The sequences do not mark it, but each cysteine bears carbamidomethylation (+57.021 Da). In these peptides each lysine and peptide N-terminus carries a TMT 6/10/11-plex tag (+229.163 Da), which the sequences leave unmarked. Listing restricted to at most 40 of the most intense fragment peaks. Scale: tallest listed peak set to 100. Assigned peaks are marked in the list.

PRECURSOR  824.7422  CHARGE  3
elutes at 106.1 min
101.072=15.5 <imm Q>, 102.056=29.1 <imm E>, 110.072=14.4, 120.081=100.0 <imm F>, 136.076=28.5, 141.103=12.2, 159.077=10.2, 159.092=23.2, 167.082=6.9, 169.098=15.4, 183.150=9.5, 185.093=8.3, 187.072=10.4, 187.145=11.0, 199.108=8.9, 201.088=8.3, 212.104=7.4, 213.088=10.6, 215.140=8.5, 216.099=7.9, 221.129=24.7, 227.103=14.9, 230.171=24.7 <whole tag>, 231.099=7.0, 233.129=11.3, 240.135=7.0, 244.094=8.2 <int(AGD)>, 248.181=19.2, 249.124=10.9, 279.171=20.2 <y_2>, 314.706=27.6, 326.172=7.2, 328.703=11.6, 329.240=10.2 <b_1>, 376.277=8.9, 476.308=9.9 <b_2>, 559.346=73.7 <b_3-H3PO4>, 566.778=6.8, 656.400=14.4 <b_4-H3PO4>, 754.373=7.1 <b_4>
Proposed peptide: VFT[+79.9663]PPPNSASQAGDAETLTFI
Confidence: 90%
Molecular formula: C105[13C]4H168N24[15N]O38P; Theoretical neutral mass: 2471.1824 Da; Share of listed intensity explained: 47%; From protein: Intraflagellar transport protein 46 homolog (Ift46, Q9DB07); Location: 281-301; Taxon: Mus musculus; Measured neutral mass: 2471.205 Da; Order taken from the database: T3-P4, P5-T19, F20-I21

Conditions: The biological material was derived from Mus musculus. The sample: method: TMT labelled, phosphopeptide enrichment, LC-MS/MS. The enzyme used for digestion was trypsin. Fragmented by HCD.